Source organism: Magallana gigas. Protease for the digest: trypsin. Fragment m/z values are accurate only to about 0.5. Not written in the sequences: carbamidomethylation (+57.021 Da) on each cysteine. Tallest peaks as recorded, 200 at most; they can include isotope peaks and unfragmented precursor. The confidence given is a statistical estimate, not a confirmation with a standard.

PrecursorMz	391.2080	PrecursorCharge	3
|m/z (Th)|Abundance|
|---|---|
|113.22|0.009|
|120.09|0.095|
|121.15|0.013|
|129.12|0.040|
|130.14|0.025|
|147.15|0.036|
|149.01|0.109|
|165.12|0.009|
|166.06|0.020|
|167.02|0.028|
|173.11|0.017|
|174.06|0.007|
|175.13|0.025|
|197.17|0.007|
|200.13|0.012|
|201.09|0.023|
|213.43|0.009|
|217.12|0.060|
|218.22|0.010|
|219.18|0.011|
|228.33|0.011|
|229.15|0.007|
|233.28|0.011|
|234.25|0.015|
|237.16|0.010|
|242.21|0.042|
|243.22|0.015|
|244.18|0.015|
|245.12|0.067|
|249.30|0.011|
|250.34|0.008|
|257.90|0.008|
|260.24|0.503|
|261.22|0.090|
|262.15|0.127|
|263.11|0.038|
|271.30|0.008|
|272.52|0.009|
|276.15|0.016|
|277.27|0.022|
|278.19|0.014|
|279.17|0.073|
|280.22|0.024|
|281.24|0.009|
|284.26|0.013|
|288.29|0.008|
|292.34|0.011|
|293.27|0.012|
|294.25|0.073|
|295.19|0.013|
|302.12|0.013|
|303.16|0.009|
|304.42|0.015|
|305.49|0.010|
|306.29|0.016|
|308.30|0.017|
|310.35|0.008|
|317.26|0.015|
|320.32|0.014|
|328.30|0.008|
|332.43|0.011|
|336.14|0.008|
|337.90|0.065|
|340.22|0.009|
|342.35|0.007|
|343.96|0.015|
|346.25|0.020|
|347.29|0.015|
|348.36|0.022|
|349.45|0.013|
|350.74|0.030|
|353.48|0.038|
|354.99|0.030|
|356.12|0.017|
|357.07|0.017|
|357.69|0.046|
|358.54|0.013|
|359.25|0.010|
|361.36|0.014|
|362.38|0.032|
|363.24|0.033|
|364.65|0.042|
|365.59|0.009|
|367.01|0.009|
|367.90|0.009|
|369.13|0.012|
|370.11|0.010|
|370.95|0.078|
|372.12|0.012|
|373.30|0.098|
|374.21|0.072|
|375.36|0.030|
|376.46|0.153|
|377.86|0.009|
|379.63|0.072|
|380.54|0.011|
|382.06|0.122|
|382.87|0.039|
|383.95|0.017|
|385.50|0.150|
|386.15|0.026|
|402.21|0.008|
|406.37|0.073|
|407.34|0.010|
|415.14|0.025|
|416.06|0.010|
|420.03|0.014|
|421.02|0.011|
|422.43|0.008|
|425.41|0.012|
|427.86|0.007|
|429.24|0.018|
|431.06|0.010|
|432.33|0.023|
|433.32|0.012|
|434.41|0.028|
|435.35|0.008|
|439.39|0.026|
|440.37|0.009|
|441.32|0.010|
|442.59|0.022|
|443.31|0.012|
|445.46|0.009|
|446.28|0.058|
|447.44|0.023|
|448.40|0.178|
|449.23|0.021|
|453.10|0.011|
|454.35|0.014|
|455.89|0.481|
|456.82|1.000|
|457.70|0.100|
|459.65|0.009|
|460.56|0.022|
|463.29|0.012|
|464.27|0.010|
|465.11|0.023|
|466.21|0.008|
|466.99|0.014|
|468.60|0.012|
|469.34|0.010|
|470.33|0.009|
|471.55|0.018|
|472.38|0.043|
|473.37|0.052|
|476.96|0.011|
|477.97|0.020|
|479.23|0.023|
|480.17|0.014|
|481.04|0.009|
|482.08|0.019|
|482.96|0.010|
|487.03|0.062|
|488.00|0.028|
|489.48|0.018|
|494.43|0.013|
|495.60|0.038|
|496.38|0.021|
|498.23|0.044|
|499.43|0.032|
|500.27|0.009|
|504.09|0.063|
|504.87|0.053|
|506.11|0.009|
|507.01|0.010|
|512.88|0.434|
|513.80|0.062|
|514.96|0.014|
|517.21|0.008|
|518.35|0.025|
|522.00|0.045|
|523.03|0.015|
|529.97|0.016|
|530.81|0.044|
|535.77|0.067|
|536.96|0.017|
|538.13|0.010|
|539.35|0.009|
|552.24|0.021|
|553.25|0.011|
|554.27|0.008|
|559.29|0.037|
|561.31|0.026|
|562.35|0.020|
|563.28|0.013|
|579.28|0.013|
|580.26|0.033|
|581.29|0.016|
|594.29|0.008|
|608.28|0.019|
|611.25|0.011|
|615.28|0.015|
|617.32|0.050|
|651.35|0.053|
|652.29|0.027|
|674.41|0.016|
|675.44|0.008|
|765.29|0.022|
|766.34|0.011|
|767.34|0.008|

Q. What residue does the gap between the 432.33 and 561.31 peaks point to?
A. The match is glutamate (E): gap 128.98, residue mass 129.04.

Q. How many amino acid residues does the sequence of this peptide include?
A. A total of 10 residues.

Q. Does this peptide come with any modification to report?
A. No, none to report.

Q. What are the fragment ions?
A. b8^2 at 456.82 | y2 at 260.24 | y8^2 at 455.89 | y9^2 at 512.88 | prec-18^3 at 385.50 | b2 at 262.15 | imm(F) at 120.09 | b4 at 498.23 | y1 at 147.15 | y5 at 561.31 | y4 at 432.33

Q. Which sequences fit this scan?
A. FNVHIEGDLK [very high]